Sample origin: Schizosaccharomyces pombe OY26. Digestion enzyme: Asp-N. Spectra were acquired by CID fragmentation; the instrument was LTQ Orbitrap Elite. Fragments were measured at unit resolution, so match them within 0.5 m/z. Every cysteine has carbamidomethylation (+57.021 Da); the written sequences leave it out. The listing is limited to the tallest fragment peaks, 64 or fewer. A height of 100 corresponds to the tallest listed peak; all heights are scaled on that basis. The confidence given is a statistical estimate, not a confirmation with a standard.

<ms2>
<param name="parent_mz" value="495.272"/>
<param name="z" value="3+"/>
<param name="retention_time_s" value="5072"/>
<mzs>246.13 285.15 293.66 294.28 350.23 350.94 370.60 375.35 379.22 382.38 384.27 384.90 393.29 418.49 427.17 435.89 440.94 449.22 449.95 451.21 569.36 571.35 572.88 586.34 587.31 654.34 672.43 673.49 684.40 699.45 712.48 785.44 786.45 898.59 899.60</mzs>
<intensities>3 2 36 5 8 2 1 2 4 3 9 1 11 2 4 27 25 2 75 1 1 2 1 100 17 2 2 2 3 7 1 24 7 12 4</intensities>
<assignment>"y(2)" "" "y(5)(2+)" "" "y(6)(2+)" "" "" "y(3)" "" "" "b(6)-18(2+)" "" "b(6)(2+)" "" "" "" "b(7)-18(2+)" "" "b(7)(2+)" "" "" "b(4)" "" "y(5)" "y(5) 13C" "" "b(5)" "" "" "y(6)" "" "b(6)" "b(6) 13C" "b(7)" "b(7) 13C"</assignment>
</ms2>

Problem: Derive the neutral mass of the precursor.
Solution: 1482.794 Da [(m/z − 1.00728) × 3].

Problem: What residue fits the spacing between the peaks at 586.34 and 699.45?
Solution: The residue mass of leucine or isoleucine (L/I) is 113.08, which matches the gap of 113.11.

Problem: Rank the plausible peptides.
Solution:
  DRLWTLLPNEAR	99%